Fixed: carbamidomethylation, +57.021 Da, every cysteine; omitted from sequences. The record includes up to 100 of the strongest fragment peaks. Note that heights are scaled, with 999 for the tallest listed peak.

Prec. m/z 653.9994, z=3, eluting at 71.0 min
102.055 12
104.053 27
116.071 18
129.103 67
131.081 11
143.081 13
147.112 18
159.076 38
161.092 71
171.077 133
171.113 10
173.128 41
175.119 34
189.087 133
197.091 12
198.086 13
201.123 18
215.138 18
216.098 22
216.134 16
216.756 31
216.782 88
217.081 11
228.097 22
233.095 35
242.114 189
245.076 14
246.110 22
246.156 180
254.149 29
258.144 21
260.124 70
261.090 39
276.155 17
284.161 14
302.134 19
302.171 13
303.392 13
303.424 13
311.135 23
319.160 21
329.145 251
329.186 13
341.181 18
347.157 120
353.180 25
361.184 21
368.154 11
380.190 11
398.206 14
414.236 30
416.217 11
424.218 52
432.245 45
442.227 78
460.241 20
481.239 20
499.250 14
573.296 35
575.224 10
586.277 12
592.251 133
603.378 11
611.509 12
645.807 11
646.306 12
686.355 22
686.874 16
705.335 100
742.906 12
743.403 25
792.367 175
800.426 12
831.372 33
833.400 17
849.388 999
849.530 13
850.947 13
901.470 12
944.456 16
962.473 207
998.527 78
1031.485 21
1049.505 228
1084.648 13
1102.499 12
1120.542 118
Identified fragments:
y1+ 175.119
y2+ 246.156
y5+ 573.296
y7+ 743.403
y8+ 800.426
y9+ 901.470
y10+ 998.527
y15++ 742.906
b2+ 261.090
b9-H2O+ 944.456
a2+ 233.095
E immonium 102.055
M immonium 104.053
Top hit: MESQLSASKPTGGLPETAR
How sure: confident
Could also be: n/a
Formula: C81H138N24O30S
Monoisotopic mass: 1958.9731 Da
Precursor error: +1.6 ppm
Explained intensity: 11%
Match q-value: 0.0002
Source protein: Microtubule-actin cross-linking factor 1, isoforms 6/7 (MACF1, O94854)
Location: 2478-2496
Neutral mass: 1958.976 Da
Order not fixed by the main ion series: M1-E2, S3-Q4, L5-K9, G13-L14, P15-T17
Further peaks fit a co-eluting peptide: TSASIGSLCADAR/2 at m/z 654.81, with b2+ 189.087, b3+ 260.124, b4+ 347.157, y3+ 361.184, b5+ 460.241, y5+ 592.251, y6+ 705.335, y7+ 792.367, y8+ 849.388, y9+ 962.473, y10+ 1049.505, y11+ 1120.542

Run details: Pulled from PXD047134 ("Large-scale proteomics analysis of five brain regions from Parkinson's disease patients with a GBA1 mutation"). Sample organism: Homo sapiens. Conditions of this sample: material: brain tissue; clinical group: idiopathic Parkinson's disease. enzyme=trypsin. Measured on Q Exactive HF (HCD).